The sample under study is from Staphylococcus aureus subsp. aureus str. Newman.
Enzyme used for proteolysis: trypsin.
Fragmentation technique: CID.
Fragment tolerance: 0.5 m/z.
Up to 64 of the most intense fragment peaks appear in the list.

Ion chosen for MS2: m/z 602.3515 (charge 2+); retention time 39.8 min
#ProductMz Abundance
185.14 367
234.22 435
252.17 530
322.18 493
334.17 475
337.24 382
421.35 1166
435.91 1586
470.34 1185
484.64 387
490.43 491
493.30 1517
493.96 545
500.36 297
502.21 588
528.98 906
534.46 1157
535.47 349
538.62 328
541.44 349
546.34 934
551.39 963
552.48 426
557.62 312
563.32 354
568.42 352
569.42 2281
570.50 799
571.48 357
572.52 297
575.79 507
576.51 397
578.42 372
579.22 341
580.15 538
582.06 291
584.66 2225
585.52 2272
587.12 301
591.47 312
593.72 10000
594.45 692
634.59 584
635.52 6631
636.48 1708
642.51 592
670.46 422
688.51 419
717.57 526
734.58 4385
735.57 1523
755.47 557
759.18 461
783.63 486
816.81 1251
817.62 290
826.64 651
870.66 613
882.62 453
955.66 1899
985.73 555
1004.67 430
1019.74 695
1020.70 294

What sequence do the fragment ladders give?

Given a precursor m/z of 602.3515 and a charge of 2+, the neutral mass equals 1202.688 Da.

The y-ion series, read from the C-terminus, with a start of 19.018 (water plus a proton):
y(n) 185.14: +166.12 = a stretch of undetermined residues
y(n) 421.35: +236.21 = possibly H + V (order not shown)
y(n) 534.46: +113.11 = L/I
y(n) 635.52: +101.06 = T
y(n) 734.58: +99.06 = V
y(n) 870.66: +136.08 = a stretch of undetermined residues
y(n) 985.73: +115.07 = D
Last y ion to whole peptide (MH+): 217.97 = possibly A + F, or A + M(+15.99), or M + S (order not shown)

b-ion series, N-terminus onward, starting at 1.007 (a proton):
b(n) 334.17: +333.16 = possibly F + W, or M(+15.99) + W (order not shown)
b(n) 470.34: +136.17 = a stretch of undetermined residues
b(n) 569.42: +99.08 = V
b(n) 670.46: +101.04 = T
b(n) 783.63: +113.17 = L/I
b(n) 882.62: +98.99 = V
b(n) 1019.74: +137.12 = H
Mass difference, last b ion to MH+ minus H2O: 165.95 = a stretch of undetermined residues

Partial sequence: [gap 217.97]D[gap 136.17]VTLVH[gap 166.12]. I and L are not distinguished.

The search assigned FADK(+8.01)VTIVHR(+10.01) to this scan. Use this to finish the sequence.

217.97 = FA (calculated 218.106)
136.17 = K(+8.01) (calculated 136.109)
166.12 = R(+10.01) (calculated 166.109)
Its calculated mass is 1202.689 Da, and the precursor gives 1202.688.

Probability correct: 99%
What each peak is:
y1 185.14
b3 334.17
y3 421.35
y7²⁺ 435.91
b4 470.34
y8²⁺ 493.30
y9²⁺ 528.98
y4 534.46
y4 isotope 535.47
a5 541.44
b5-H2O 551.39
b5 569.42
b5 isotope 570.50
parent-H2O²⁺ 593.72
y5 635.52
y5 isotope 636.48
a6 642.51
b6 670.46
y6-NH3 717.57
y6 734.58
y6 isotope 735.57
b7 783.63
y7 870.66
b8 882.62
y8 985.73
b9 1019.74
b9 isotope 1020.70